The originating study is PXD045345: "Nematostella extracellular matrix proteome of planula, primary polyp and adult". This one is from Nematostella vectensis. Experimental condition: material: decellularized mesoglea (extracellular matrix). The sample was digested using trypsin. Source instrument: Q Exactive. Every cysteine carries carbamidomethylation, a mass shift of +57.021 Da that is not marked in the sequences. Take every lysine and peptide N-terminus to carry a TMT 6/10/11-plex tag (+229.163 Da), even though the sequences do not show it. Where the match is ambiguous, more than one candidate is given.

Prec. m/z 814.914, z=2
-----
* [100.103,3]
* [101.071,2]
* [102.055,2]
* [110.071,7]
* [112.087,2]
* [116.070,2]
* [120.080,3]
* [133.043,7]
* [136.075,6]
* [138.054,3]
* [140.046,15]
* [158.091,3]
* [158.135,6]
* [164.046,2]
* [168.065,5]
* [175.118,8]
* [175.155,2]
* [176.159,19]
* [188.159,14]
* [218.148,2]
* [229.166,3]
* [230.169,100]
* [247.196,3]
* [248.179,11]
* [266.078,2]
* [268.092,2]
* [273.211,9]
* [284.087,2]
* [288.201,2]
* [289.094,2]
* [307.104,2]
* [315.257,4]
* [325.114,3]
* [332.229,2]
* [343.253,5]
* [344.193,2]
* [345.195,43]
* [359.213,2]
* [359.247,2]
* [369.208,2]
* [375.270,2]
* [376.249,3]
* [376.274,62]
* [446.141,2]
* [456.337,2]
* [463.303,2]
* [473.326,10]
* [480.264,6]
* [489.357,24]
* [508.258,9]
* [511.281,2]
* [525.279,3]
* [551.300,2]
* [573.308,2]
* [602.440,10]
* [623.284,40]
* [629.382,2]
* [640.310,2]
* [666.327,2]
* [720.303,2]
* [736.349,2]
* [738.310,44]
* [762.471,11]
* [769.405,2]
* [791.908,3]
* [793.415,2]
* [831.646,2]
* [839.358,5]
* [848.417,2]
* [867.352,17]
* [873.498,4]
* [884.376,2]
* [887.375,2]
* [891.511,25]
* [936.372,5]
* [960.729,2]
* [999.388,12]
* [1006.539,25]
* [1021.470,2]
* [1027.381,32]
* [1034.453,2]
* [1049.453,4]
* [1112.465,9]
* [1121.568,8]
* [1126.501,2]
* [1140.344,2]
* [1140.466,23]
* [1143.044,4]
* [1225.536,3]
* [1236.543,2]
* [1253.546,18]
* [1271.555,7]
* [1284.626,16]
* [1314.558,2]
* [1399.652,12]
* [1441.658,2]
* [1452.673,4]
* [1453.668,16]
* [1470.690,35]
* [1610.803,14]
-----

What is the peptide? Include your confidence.
#1 DYDN[Deamidated]ECLLK - 0.99

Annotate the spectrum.
  102.055 immonium E
  133.043 immonium C(cam)
  136.075 immonium Y
  230.169 cleaved tag
  345.195 b1
  359.247 y1-NH3
  376.274 y1
  480.264 a2
  489.357 y2
  508.258 b2
  602.440 y3
  623.284 b3
  720.303 b4-H2O
  738.310 b4
  762.471 y4
  839.358 a5
  867.352 b5
  873.498 y5-H2O
  891.511 y5
  999.388 a6
  1006.539 y6
  1027.381 b6
  1112.465 a7
  1121.568 y7
  1140.466 b7
  1253.546 b8
  1284.626 y8

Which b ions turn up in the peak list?
b1, b2, b3, b4, b5, b6, b7 and b8.